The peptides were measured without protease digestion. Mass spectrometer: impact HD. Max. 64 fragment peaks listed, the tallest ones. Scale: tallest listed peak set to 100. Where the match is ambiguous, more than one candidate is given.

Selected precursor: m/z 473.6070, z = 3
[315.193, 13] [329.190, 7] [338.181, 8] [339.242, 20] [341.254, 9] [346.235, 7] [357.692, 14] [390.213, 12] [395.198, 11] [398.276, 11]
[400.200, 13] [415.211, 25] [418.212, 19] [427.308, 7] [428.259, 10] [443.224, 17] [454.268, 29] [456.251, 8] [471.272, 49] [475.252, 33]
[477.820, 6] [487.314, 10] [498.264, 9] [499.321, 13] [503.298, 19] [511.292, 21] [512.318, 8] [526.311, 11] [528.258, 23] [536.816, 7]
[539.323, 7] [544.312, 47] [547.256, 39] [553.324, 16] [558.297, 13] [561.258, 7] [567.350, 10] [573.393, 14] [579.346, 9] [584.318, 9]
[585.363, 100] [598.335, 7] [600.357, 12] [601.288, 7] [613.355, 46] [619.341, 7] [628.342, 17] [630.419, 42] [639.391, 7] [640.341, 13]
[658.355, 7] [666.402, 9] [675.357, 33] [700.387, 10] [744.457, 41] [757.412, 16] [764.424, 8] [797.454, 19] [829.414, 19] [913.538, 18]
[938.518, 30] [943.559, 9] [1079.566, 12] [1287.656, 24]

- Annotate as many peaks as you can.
  338.181 → b(6)^2
341.254 → internal VKI
346.235 → y(3)
395.198 → b(7)^2
398.276 → internal GVKI
400.200 → b(4)-H2O
418.212 → b(4)
443.224 → internal AEKN
536.816 → y(10)^2
547.256 → b(5)
573.393 → y(5)
630.419 → y(6)
675.357 → b(6)
744.457 → y(7)

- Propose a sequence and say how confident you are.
  #1 MSKAEKNGVKITL | very strong, 99%

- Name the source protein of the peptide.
  Phosphoglycerate kinase (Cadr_000003108, A0A5N4C286), residues 270 to 282.

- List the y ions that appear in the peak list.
  y3, y5, y6, y7 and y10.